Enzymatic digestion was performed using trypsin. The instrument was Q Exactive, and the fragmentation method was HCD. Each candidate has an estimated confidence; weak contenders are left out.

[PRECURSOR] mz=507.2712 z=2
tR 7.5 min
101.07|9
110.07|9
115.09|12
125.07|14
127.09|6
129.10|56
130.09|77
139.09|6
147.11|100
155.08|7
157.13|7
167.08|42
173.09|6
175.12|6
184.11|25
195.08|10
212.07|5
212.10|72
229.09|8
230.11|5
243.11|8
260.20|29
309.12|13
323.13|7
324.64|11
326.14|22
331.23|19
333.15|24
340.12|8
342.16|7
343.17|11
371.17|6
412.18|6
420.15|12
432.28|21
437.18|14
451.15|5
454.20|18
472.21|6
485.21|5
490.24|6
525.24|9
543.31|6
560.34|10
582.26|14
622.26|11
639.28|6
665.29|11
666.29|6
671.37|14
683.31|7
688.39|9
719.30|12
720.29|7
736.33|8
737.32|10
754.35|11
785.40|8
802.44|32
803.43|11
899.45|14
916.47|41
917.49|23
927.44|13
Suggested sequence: PNNQQTAIK
Posterior probability: 0.99
Calculated monoisotopic mass: 1012.5302 Da; Precursor error: -2.3 ppm; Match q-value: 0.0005; Neutral mass: 1012.528 Da; Order not shown by the fragments: none
Matched peaks: imm(Q) (101.07) | y1-H2O (129.10) | y1-NH3 (130.09) | y1 (147.11) | TA-H2O internal (155.08) | TA internal (173.09) | a2 (184.11) | b2-NH3 (195.08) | b2 (212.10) | NN internal (229.09) | QT internal (230.11) | NQ internal (243.11) | y2 (260.20) | b3-NH3 (309.12) | b3 (326.14) | y3 (331.23) | NQQ internal (371.17) | y4 (432.28) | b4-NH3 (437.18) | b4 (454.20) | NQQT internal (472.21) | NNQQ internal (485.21) | y5-NH3 (543.31) | y5 (560.34) | b5 (582.26) | b6-H2O (665.29) | b6-NH3 (666.29) | y6-NH3 (671.37) | b6 (683.31) | y6 (688.39) | b7-H2O (736.33) | b7-NH3 (737.32) | b7 (754.35) | y7 (802.44) | y8-NH3 (899.45) | y8 (916.47)